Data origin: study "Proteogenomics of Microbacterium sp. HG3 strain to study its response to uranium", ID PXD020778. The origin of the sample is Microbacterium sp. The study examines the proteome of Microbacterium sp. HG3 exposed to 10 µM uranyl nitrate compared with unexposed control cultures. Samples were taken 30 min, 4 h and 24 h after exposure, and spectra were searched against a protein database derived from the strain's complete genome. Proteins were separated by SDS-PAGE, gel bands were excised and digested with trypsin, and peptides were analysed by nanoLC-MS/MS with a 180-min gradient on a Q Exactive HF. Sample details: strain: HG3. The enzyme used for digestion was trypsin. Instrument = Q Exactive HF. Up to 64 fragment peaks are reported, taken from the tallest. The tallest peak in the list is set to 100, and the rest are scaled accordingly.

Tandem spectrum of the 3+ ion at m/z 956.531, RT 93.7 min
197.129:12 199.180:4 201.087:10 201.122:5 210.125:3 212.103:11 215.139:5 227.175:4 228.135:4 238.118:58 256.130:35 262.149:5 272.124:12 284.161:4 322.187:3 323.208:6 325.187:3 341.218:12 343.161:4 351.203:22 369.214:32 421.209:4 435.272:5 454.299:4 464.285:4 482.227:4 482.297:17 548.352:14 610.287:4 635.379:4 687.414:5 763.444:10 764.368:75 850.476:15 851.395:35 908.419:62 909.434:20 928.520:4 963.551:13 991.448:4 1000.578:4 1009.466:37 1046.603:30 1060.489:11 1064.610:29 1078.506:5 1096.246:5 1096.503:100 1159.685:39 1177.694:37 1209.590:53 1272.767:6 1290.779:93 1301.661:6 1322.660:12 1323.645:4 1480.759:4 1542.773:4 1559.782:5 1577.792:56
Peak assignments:
m/z 262.149: y2 +SR
m/z 482.227: y4 +GY
m/z 610.287: y6 +GA
m/z 764.368: y8 +PG
m/z 851.395: y9 +S
m/z 908.419: y10 +G
m/z 1009.466: y11 +T
m/z 1096.503: y12 +S
m/z 1209.590: y13 +I
m/z 1322.660: y14 +L
m/z 1480.759: y16 +GT
m/z 1577.792: y17 +P
m/z 227.175: b2 +LI
m/z 435.272: b4 +AH
m/z 548.352: b5 +L
m/z 635.379: b6 +S
m/z 763.444: b7 +Q
m/z 850.476: b8 +S
m/z 963.551: b9 +L
m/z 1064.610: b10 +T
m/z 1177.694: b11 +L
m/z 1290.779: b12 +L
m/z 991.448: y11-H2O
m/z 1078.506: y12-H2O
m/z 1559.782: y17-H2O
m/z 1046.603: b10-H2O
m/z 1159.685: b11-H2O
m/z 1272.767: b12-H2O
m/z 1000.578: b20-NH3++
m/z 199.180: a2
m/z 197.129: internal-LT-H2O
m/z 201.122: internal-LS
m/z 212.103: internal-PGG
m/z 215.139: internal-LT
m/z 238.118: internal-PGT-H2O
m/z 256.130: internal-PGT
m/z 322.187: internal-IAH
m/z 343.161: internal-TGSP
m/z 369.214: internal-LPGT
m/z 482.297: internal-PGTLI
Top candidate: LIAHLSQSLTLLPGTLISTGSPGGAGYSR
Certainty: probable
Not ruled out: none
PTMs: none | Formula: C127H211N35O40 | Theoretical neutral mass: 2866.5553 Da | Share of listed intensity explained: 87% | Observed mass: 2866.571 Da | Order taken from the database: A3-H4, G14-T15, P22-G23, G24-A25, G26-Y27, S28-R29